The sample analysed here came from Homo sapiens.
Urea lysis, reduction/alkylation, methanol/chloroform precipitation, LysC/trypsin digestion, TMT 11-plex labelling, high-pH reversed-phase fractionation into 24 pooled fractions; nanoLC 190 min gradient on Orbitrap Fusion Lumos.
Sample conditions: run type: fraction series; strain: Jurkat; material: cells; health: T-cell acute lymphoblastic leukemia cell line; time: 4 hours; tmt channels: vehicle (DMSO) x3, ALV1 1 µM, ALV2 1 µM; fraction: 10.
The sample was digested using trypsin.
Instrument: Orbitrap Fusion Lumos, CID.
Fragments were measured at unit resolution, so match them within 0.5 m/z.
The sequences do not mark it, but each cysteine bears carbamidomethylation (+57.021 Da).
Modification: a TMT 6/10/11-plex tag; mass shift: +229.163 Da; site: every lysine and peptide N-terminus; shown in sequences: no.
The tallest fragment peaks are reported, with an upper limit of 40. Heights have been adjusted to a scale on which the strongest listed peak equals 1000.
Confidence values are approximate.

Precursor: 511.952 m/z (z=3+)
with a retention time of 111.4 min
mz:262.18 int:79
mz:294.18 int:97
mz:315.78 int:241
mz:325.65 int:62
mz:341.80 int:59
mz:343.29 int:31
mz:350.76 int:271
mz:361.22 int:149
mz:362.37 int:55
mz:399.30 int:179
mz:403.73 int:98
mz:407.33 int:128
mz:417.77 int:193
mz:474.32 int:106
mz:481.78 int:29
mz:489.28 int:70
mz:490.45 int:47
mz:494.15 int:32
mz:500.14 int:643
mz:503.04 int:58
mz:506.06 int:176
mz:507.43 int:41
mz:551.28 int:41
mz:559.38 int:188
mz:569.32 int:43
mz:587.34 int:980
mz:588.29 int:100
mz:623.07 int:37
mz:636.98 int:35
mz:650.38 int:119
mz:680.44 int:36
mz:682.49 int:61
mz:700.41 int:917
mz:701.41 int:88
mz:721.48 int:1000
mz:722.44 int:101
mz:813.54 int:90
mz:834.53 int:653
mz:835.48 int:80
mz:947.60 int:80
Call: IFCAILSTHSR
ID confidence: 99%
Chemical formula: C65[13C]4H113N18[15N]O18S; Calculated mass: 1532.8336 Da; Explained intensity: 89%; Bond coverage: 9 of 10; Protein's organism: Homo sapiens; Measured neutral mass: 1532.834 Da; Residues whose order the peaks leave open: F2-C3
What each peak is: 721.48 = b(4), 587.34 = y(5), 700.41 = y(6), 834.53 = b(5), 500.14 = y(4), 350.76 = y(6) 2+, 417.77 = b(5) 2+, 559.38 = b(8)-H2O 2+, 399.30 = y(3), 506.06 = precursor-H2O 3+, 361.22 = b(4) 2+, 407.33 = y(7) 2+, 650.38 = b(3), 474.32 = b(6) 2+, 722.44 = b(4) iso1, 588.29 = y(5) iso1, 294.18 = y(5) 2+, 813.54 = y(7), 701.41 = y(6) iso1, 835.48 = b(5) iso1, 947.60 = b(6), 262.18 = y(2), 682.49 = y(6)-H2O, 341.80 = y(6)-H2O 2+, 569.32 = y(5)-H2O, 680.44 = b(10) 2+, 636.98 = b(9) 2+, 343.29 = b(1)